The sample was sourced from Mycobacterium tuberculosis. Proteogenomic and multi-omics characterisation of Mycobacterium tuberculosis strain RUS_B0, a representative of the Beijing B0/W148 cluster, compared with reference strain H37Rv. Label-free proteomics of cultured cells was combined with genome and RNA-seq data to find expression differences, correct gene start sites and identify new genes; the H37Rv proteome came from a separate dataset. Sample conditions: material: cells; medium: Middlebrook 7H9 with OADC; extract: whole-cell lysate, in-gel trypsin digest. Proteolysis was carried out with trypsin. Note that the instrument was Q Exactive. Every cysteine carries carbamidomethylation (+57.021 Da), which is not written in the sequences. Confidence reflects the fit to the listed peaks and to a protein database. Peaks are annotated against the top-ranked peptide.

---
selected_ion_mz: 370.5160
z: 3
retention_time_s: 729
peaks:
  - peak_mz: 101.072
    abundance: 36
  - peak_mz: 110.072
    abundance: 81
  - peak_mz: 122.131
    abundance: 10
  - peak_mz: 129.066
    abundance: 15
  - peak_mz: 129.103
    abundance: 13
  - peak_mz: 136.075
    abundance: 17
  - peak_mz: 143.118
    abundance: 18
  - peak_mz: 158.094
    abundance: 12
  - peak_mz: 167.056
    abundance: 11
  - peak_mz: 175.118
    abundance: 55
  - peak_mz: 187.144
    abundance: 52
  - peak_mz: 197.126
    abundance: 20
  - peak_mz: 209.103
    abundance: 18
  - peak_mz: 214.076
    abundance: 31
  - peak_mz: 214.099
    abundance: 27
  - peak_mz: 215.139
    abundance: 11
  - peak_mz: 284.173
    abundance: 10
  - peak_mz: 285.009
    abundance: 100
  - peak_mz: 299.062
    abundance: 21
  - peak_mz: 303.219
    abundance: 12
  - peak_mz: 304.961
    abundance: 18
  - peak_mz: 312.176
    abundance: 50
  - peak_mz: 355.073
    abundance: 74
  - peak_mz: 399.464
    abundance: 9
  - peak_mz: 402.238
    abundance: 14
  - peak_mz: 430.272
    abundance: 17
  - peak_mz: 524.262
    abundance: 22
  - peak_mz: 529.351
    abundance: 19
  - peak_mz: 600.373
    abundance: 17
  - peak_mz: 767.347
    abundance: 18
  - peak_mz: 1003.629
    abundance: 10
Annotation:
y1 +R: 175.118
y2 +H: 312.176
y4 +PD: 524.262
y6 +DQ: 767.347
b2 +GA: 129.066
y1-NH3: 158.094
a2: 101.072
H immonium: 110.072
Match: GATIDQPDHR
Est. probability: 0.99
Modified residues: none; Formula: C45H72N16O17; Calculated mass: 1108.5261 Da; Mass error: +0.0 ppm; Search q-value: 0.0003; Taxon: Mycobacterium tuberculosis; Observed mass: 1108.526 Da; Residues the ladder does not order: G1-A2, T3-I4, D5-Q6, P7-D8